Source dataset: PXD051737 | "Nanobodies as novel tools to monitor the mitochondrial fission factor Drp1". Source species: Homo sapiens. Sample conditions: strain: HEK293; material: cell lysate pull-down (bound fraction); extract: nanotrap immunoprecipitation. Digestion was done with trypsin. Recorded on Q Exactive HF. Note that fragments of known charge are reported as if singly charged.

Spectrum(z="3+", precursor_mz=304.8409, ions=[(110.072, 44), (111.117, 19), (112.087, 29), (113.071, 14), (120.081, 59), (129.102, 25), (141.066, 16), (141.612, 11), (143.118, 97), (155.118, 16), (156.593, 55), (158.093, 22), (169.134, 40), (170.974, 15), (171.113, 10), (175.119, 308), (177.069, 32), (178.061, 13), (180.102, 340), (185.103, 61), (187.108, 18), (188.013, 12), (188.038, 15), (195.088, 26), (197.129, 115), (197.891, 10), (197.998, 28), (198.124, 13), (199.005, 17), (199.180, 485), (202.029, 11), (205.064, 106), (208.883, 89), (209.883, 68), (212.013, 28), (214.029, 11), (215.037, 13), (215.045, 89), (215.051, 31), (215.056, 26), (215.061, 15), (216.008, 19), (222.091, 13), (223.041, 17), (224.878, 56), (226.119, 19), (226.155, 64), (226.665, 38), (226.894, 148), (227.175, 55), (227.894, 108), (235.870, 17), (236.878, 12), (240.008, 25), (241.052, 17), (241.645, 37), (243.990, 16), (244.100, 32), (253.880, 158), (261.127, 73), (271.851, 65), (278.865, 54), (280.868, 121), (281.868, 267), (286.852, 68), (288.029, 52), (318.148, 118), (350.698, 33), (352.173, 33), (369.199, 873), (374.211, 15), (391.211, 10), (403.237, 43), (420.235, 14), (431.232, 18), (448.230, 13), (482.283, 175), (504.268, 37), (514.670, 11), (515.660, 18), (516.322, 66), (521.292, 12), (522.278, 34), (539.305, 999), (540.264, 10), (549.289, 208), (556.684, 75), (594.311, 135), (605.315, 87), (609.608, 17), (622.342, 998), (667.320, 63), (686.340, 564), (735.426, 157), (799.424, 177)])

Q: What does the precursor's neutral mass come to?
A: 911.501 Da, obtained as 3 × (m/z − 1.00728).

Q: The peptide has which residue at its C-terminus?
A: R (arginine).

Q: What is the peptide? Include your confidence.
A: {"LIM[+15.9949]GIGHR": "99%"}

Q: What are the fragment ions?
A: {"Imm-H": 110.072, "Imm-R-NH3": 112.087, "GI-CO internal": 143.118, "y2²⁺": 156.593, "y1-NH3": 158.093, "GI internal": 171.113, "y1": 175.119, "M[+15.9949]G-CO internal": 177.069, "y3²⁺": 185.103, "GH internal": 195.088, "a2": 199.180, "M[+15.9949]G internal": 205.064, "b2": 227.175, "y4²⁺": 241.645, "IM[+15.9949] internal": 261.127, "IM[+15.9949]G internal": 318.148, "y3-NH3": 352.173, "y3": 369.199, "b3": 374.211, "a4": 403.237, "b4": 431.232, "y4": 482.283, "y5-NH3": 522.278, "y5": 539.305, "y6-CH4SO": 622.342, "y6": 686.340, "y7-CH4SO": 735.426, "y7": 799.424}

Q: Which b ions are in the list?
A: b2, b3 and b4.

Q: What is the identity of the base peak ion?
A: Identity of m/z 539.305: y5 - the last 5 residues (GIGHR), charge 1+.